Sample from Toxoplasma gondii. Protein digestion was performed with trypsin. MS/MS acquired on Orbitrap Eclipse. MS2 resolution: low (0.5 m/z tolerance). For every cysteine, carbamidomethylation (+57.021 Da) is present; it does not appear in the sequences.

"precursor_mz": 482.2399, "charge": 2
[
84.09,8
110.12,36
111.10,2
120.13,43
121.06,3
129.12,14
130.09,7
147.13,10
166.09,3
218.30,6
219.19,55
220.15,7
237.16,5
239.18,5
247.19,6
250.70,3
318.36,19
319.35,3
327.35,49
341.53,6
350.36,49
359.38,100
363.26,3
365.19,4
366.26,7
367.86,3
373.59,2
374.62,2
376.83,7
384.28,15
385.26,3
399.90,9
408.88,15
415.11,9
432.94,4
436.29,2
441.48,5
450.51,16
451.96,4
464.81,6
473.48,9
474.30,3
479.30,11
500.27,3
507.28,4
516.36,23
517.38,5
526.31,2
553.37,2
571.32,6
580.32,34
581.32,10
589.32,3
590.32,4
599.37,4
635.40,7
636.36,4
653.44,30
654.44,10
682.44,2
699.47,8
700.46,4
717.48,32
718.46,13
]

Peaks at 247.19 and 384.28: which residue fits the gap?
That is a gap of 137.09, so it matches histidine (H) (residue mass 137.06).

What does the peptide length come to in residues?
It contains 8 residues.

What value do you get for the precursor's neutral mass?
962.465 Da. Working: subtract the proton mass 1.00728 from the m/z, then multiply by 2.

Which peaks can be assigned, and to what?
147.13 -> y1 +K, 218.30 -> y2 +A, 365.19 -> y3 +M[Oxidation], 479.30 -> y4 +N, 580.32 -> y5 +T, 717.48 -> y6 +H, 359.38 -> y6²⁺, 408.88 -> y7²⁺ +V, 247.19 -> b2 +FV, 384.28 -> b3 +H, 599.37 -> b5 +TN, 129.12 -> y1-H2O, 699.47 -> y6-H2O, 350.36 -> y6-H2O²⁺, 399.90 -> y7-H2O²⁺, 366.26 -> b3-H2O, 219.19 -> a2, 571.32 -> a5, 473.48 -> prec-H2O²⁺, 110.12 -> immonium H, 385.26 -> b3+i, 718.46 -> y6+i

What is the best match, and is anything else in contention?
FVHTNM[Oxidation]AK (99%)

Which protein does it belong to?
Ribosomal protein RPL4 (RPL4, S8ESF3), residues 71 to 78.

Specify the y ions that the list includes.
y1, y2, y3, y4, y5, y6 and y7.

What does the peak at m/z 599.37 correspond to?
The peak at m/z 599.37 is assigned to b5, which represents the first 5 residues (FVHTN), charge 1+.